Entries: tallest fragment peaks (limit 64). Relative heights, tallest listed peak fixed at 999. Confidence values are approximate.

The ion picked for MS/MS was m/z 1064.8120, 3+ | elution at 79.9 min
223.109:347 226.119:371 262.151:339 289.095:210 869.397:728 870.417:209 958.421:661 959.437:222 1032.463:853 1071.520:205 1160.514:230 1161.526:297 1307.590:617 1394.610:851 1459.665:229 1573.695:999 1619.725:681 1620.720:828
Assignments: 262.151 y2 +SR, 869.397 y7, 1032.463 y8 +Y, 1160.514 y9 +Q, 1307.590 y10 +F, 1394.610 y11 +S, 1619.725 y13 +PQ, 958.421 b9, 1071.520 b10 +L, 1573.695 b14, 223.109 a2, 226.119 PQ internal, 289.095 C(cam)Q internal, 1161.526 y9 M+1, 1620.720 y13 M+1
Top candidate: SYGIDEHGVLC(cam)QVDPQSFQYSEEYVSR, probability 90%
Precursor mass error: -0.0 ppm
Neutral mass: 3191.414 Da
Order not shown by the fragments: S1-V9, C11-D14, P15-Q16, S21-V25, S26-R27

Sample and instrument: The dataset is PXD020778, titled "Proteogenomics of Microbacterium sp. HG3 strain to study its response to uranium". Species sampled: Microbacterium sp. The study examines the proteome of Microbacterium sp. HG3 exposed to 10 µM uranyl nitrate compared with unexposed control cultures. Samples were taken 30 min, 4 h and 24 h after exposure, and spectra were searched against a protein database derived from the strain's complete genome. Sample details: strain: HG3. The protease here was trypsin. Spectra were acquired on Q Exactive HF.